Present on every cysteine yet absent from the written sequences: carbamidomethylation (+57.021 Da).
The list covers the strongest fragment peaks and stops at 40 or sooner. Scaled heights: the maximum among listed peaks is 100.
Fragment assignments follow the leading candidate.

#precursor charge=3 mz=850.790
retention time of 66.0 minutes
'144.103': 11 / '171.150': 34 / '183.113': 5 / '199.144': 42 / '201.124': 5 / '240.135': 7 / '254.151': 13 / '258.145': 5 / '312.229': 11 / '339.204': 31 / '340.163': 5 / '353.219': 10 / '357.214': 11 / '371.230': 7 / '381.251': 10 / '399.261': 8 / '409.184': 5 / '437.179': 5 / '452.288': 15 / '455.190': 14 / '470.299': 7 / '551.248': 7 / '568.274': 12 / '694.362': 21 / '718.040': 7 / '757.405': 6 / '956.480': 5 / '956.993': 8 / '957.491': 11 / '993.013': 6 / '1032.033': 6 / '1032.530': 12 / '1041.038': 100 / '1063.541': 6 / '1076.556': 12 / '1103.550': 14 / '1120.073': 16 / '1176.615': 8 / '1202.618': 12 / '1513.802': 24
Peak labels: {"y19^2+": 1041.04, "b2": 199.14, "a2": 171.15, "y13": 1513.80, "y21^2+": 1120.07, "b5-18": 452.29, "y9": 1103.55, "internal PAGND": 455.19, "internal PAGNDL": 568.27, "y19-17^2+": 1032.53, "y10": 1202.62, "y20^2+": 1076.56, "y17^2+ 13C": 957.49, "b3": 312.23, "b4-18": 381.25, "y17^2+": 956.99, "y22^2+": 1176.62, "b4": 399.26, "internal APA": 240.14, "b5": 470.30, "internal VISA": 371.23, "y19-18^2+": 1032.03, "y13^2+": 757.41, "internal IS-18": 183.11, "y8": 956.48, "internal PAGN": 340.16, "internal IS": 201.12}
Best match: VVISAPAGNDLPTIVFNTNHETLK
ID confidence: highly likely
Modified residues: none | Backbone bonds with an ion: 9 of 23 | Measured neutral mass: 2549.348 Da

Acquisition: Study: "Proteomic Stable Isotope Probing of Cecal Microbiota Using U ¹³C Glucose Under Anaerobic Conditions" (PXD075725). Experimental condition: organism: mouse cecal microbiota; treatment: 100% U-13C glucose labelling; medium: deoxygenated M9 medium with 0.3 g/L sodium thioglycolate; setting: anaerobic incubation. Digestion enzyme: trypsin. MS/MS on Orbitrap Fusion Lumos, fragmentation by HCD.